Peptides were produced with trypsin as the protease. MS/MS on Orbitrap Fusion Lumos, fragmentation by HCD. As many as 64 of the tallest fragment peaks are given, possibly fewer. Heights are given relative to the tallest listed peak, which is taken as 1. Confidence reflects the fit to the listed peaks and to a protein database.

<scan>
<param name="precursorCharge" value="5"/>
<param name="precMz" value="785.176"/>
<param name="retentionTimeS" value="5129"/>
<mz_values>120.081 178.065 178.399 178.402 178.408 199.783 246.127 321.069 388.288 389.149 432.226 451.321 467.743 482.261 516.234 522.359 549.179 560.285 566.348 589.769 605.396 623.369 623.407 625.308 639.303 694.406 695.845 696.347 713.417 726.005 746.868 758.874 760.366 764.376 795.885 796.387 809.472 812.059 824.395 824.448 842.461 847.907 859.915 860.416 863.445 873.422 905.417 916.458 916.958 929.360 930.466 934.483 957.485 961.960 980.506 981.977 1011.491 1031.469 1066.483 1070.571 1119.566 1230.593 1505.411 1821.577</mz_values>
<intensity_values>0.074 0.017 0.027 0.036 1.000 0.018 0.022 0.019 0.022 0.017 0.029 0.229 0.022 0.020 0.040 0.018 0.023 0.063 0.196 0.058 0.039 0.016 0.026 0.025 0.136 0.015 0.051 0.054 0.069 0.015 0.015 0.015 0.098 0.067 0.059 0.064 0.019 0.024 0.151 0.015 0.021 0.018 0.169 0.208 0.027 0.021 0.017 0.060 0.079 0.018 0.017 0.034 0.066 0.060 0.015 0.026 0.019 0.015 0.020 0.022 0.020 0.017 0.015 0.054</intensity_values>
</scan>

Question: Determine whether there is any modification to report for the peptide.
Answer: Yes. Present: a TMTpro tag on the N-terminus, carbamidomethylation on C22, carbamidomethylation on C23 and a TMTpro tag on K29.

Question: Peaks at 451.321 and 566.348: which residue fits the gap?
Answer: Gap of 115.027 observed, consistent with residue mass 115.027 for aspartate (D).

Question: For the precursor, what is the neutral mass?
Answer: Neutral mass = 5 × (m/z − 1.00728) = 3920.844 Da.

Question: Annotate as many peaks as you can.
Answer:
immonium F: 120.081
int C(cam)ID: 389.149
y1: 451.321
b6^2: 516.234
int C(cam)C(cam)ID: 549.179
y2: 566.348
b7^2: 589.769
b8^2: 639.303
b9^2: 695.845
b9^2 iso1: 696.347
y3: 713.417
b10^2: 760.366
b11^2: 795.885
b11^2 iso1: 796.387
b12^2: 824.395
y4-18: 824.448
y4: 842.461
b13^2: 859.915
b13^2 iso1: 860.416
b14^2: 916.458
b14^2 iso1: 916.958
y5: 957.485
b15^2: 981.977
b6: 1031.469
y6: 1070.571
y7: 1230.593

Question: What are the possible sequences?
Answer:
1) (tmtpro)-DEESHEFVIEAGALMLADNGVC(cam)C(cam)IDEFDK(tmtpro): 99%

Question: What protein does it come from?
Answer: DNA replication licensing factor MCM6 (MCM6, Q14566), residues 436 to 464.

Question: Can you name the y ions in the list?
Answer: y1, y2, y3, y4, y5, y6 and y7.

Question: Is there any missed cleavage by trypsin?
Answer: Missed sites: 0.